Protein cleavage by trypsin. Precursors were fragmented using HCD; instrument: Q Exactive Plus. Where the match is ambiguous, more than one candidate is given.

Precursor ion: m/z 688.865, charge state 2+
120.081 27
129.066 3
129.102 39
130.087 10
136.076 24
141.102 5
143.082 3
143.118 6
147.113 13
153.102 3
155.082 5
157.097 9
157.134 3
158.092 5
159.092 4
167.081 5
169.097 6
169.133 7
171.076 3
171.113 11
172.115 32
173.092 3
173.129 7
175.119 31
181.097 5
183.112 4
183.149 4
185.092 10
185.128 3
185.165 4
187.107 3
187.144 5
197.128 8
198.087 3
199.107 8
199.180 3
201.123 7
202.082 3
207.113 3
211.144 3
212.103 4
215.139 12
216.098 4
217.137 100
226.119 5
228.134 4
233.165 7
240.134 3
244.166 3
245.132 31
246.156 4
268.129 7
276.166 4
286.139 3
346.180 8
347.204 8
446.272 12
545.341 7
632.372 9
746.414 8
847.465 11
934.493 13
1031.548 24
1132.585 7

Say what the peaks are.
mz,ion
217.14,a(2)
175.12,y(1)
245.13,b(2)
1031.55,y(10)
934.49,y(9)
215.14,int. IT
446.27,y(4)
847.47,y(8)
171.11,int. TP-CO
185.09,int. PS
632.37,y(6)
157.10,int. PS-CO
746.41,y(7)
347.20,y(3)
197.13,int. IT-H2O
346.18,b(3)
199.11,int. TP
268.13,int. TPS-H2O
1132.59,y(11)
201.12,int. VT
173.13,int. VT-CO
545.34,y(5)
169.10,int. SV-H2O
158.09,y(1)-NH3
187.14,int. IT-CO
167.08,int. PS-H2O
181.10,int. TP-H2O
155.08,int. TA-H2O
216.10,int. TN
183.11,int. VT-H2O
246.16,y(2)
187.11,int. SV
202.08,int. NS
173.09,int. TA
286.14,int. TPS
198.09,int. TN-H2O

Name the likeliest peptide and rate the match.
MITPSTNSVVTAR - high

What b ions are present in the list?
b2 and b3.

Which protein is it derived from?
Putative autotransporter protein (ACCUM_0200, A0A5S4F5J8, Candidatus Accumulibacter), residues 1 to 13.

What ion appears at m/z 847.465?
Identity of m/z 847.465: y(8) - the last 8 residues (TNSVVTAR), charge 1+.

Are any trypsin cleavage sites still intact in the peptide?
No missed cleavages.